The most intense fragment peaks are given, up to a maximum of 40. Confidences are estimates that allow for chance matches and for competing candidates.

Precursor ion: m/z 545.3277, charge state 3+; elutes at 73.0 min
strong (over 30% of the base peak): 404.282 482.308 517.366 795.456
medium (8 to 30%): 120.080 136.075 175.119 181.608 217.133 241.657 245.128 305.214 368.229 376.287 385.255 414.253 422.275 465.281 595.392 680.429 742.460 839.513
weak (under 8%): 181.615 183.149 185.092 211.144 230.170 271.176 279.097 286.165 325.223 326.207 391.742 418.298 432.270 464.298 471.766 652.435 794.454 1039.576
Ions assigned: 120.080 [immonium F]; 136.075 [immonium Y]; 175.119 [y1]; 183.149 [int(LP-28)]; 211.144 [int(LP)]; 217.133 [int(PF-28)]; 241.657 [y4^2]; 245.128 [int(PF)]; 271.176 [y2-17]; 279.097 [int(YD)]; 305.214 [tag ion]; 368.229 [y3-17]; 376.287 [a1]; 385.255 [y3]; 404.282 [b1]; 464.298 [y4-18]; 465.281 [y4-17]; 482.308 [y4]; 517.366 [b2]; 595.392 [y5]; 652.435 [a3]; 680.429 [b3]; 742.460 [y6]; 795.456 [b4]; 839.513 [y7]; 1039.576 [b6]
Proposed peptide: (+304.21)-VLYDPFLPPLR
Conf.: 0.99
Next best: none
Elemental formula: C74[13C]7H125N15[15N]2O18; Calculated monoisotopic mass: 1632.9564 Da; Precursor mass error: +3.0 ppm; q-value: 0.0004; Protein: Carbonic anhydrase-related protein 11 (CA11, O75493); Neutral mass: 1632.961 Da; Stretches of unproven order: P9-L10

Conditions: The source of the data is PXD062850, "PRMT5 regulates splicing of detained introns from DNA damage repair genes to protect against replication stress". Sample species: Homo sapiens. Protein digestion was performed with trypsin. The peptide ions were fragmented by HCD; the mass spectrometer was Orbitrap Eclipse.